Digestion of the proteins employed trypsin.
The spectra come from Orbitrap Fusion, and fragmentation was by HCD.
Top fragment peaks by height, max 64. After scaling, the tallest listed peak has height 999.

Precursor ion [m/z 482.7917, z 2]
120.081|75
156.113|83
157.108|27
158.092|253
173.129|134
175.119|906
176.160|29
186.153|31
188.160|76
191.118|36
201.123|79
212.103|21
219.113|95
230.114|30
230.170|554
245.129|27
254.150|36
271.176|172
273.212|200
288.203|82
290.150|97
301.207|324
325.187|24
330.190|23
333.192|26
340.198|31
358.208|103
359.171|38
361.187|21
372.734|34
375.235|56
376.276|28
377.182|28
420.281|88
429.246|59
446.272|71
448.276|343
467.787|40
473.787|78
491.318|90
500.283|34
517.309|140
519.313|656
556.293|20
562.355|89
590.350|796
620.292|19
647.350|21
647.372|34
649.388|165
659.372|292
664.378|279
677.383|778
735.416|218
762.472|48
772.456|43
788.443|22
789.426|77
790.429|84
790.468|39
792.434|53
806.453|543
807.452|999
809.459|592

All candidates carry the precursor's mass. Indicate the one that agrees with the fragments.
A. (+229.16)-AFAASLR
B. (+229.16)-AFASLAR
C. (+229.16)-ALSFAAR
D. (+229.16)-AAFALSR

A, namely (+229.16)-AFAASLR. Ion types: b and y; matched: 12 for A, 8 for B, 4 for C and 8 for D.

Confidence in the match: high, 99%
Labelled peaks: 120.081 (imm(F)), 157.108 (y_1-H2O), 158.092 (y_1-NH3), 173.129 (internal SL-CO), 175.119 (y_1), 191.118 (internal FA-CO), 201.123 (internal SL), 212.103 (internal AAS-H2O), 219.113 (internal FA), 230.114 (internal AAS), 230.170 (tag ion), 271.176 (y_2-NH3), 273.212 (a_1), 288.203 (y_2), 290.150 (internal FAA), 301.207 (b_1), 358.208 (y_3-NH3), 375.235 (y_3), 377.182 (internal FAAS), 420.281 (a_2), 429.246 (y_4-NH3), 446.272 (y_4), 448.276 (b_2), 473.787 (precursor-H2O²⁺), 491.318 (a_3), 500.283 (y_5-NH3), 517.309 (y_5), 519.313 (b_3), 562.355 (a_4), 590.350 (b_4), 647.350 (y_6-NH3), 649.388 (a_5), 659.372 (b_5-H2O), 664.378 (y_6), 677.383 (b_5), 762.472 (a_6), 772.456 (b_6-H2O), 790.468 (b_6)